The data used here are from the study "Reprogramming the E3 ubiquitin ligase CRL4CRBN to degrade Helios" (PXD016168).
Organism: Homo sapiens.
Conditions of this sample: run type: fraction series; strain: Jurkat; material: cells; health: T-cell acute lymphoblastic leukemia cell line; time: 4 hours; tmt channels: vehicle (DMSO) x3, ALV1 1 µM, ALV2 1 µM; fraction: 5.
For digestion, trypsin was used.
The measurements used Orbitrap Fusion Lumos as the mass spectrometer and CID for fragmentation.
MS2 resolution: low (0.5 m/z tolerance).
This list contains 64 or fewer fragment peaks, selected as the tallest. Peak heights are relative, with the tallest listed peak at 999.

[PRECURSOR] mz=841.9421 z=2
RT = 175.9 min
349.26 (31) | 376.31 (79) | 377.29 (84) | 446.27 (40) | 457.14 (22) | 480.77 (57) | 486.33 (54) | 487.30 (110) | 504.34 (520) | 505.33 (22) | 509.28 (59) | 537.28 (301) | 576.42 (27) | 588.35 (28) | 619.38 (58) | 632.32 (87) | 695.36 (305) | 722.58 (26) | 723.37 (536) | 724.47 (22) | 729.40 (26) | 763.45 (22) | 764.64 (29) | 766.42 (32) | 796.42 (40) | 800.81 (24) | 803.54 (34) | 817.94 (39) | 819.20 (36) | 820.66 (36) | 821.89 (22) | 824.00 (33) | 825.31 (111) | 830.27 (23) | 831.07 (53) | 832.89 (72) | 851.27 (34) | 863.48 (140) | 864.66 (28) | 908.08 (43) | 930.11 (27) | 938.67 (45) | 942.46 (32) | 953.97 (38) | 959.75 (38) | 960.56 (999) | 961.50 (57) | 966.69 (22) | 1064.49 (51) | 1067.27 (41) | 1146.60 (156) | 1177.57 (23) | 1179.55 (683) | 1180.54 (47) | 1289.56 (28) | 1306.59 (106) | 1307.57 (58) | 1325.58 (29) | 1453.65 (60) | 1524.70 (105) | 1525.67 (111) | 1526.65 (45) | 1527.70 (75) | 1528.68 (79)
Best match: [TMT6plex]-FC[Carbamidomethyl]WPPFDQK[TMT6plex]
Confidence in the match: secure
Modifications: a TMT 6/10/11-plex tag on the N-terminus, carbamidomethylation on C2 and a TMT 6/10/11-plex tag on K9 | Monoisotopic mass: 1681.8692 Da | Mass error: +0.2 ppm | Share of listed intensity explained: 73% | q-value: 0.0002 | Neutral mass: 1681.870 Da
Peaks accounted for:
960.56 y6+
1179.55 b7+
723.37 b3+
504.34 y2+
695.36 a3+
537.28 b2+
1146.60 y7+
863.48 y5+
487.30 y2-NH3+
1306.59 y8+
377.29 b1+
376.31 y1+
509.28 a2+
619.38 y3+
961.50 y6+ iso1
480.77 y6++
486.33 y2-H2O+
1064.49 b6+
1180.54 b7+ iso1
766.42 y4+
942.46 y6-H2O+
349.26 a1+
864.66 y5+ iso1
724.47 b3+ iso1
505.33 y2+ iso1